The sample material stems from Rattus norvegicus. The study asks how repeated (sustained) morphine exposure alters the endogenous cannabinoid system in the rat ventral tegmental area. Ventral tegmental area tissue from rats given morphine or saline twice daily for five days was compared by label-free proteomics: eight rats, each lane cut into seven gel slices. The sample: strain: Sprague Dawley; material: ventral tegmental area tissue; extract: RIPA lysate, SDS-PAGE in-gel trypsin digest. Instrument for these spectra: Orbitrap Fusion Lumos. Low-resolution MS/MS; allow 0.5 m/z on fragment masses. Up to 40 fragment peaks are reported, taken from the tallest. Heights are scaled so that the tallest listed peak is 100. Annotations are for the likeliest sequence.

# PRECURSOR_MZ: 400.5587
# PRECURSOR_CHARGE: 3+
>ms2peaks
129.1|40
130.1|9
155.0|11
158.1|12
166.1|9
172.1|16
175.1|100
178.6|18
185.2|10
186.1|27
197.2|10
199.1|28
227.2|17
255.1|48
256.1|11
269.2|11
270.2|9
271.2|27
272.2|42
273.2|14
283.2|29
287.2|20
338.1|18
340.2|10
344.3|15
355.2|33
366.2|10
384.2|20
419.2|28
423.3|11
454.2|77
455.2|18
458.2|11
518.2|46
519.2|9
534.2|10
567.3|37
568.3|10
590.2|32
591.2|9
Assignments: y1 175.1, y2 272.2, y3 419.2, y4 518.2, b2 186.1, b3 287.2, b4 384.2, b3-H2O 269.2, b4-H2O 366.2, a2 or y1-NH3 158.1, y4 iso1 519.2
Interpretation: GKTPGQIVM[Oxidation]PR, 99%
Theoretical neutral mass: 1198.6492 Da
Source protein: Inosine triphosphate pyrophosphatase (Itpa, D3ZW55)
Residues: 134-144
Taxon: Rattus norvegicus
Residues whose order the peaks leave open: G1-K2, G5-I7